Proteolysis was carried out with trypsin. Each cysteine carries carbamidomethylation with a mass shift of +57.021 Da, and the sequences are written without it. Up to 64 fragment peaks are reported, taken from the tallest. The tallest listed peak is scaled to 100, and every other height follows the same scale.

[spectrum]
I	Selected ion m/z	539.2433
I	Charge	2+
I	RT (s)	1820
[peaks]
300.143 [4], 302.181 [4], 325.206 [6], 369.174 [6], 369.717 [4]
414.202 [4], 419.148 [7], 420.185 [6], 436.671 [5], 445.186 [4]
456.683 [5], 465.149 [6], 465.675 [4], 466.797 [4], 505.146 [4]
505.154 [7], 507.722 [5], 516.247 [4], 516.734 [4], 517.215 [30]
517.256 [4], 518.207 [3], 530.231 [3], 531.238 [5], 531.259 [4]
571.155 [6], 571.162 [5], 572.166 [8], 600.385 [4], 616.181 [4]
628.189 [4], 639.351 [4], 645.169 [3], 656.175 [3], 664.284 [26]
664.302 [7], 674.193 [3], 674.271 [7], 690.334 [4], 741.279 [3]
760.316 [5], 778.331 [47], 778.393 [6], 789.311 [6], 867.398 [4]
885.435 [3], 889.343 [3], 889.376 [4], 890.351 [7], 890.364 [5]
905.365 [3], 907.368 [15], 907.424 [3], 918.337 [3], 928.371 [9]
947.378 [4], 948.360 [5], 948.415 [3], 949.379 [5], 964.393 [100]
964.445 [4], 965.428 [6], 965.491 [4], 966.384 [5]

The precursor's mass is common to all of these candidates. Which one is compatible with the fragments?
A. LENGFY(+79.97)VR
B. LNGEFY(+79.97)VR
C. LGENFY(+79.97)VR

Choose C, LGENFY(+79.97)VR. Matches among the b and y ions: 4 for A, 4 for B and 6 for C.

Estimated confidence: 0.99
Assignments: 414.20 b4+; 445.19 y6-H2O++; 505.15 internal NFY(+79.97); 517.22 y3+; 530.23 precursor-H2O++; 664.28 y4+; 778.33 y5+; 889.38 y6-H2O+; 890.35 y6-NH3+; 907.37 y6+; 947.38 y7-NH3+; 964.39 y7+